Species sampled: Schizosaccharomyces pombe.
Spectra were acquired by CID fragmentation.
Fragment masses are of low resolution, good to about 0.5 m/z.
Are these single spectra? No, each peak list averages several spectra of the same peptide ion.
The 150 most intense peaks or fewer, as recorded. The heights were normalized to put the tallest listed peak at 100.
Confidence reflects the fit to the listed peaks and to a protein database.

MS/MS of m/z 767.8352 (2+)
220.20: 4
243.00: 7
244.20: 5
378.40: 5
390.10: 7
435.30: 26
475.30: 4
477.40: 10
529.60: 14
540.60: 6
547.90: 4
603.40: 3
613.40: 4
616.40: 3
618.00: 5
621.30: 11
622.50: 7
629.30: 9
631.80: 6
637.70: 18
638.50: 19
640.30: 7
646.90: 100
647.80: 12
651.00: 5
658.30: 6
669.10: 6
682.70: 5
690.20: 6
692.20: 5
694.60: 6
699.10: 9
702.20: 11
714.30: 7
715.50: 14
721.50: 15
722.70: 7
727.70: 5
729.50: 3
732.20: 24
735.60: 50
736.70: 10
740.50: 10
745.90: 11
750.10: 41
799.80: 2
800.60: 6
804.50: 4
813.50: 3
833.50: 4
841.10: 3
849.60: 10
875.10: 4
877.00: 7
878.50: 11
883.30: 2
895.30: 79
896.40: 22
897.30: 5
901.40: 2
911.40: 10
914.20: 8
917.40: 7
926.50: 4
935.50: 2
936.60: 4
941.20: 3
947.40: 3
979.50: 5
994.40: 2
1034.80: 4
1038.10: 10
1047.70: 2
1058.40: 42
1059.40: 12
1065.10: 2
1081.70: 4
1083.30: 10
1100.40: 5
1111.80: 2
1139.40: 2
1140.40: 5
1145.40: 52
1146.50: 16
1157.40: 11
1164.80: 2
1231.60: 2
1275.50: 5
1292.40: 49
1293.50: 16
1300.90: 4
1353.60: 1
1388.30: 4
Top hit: IEFSYC(+57.02)NWGGSSK 99%
Formula: C68H95N17O22S | Calculated mass: 1533.6558 Da | Matched intensity: 52% | Bonds covered: 7 of 12 | Organism: Schizosaccharomyces pombe | Order not shown by the fragments: I1-E2, C6-N7, G10-K13
Assignments:
- 243.00: b2
- 390.10: b3
- 435.30: y5
- 529.60: y9(2+)
- 621.30: y6
- 637.70: y11-H2O(2+)
- 640.30: b5
- 646.90: y11(2+)
- 702.20: y12-H2O(2+)
- 895.30: y8
- 896.40: y8 iso1
- 914.20: b7
- 1058.40: y9
- 1059.40: y9 iso1
- 1083.30: b8-NH3
- 1100.40: b8
- 1139.40: b9-H2O
- 1140.40: b9-NH3
- 1145.40: y10
- 1146.50: y10 iso1
- 1157.40: b9
- 1275.50: y11-NH3
- 1292.40: y11
- 1293.50: y11 iso1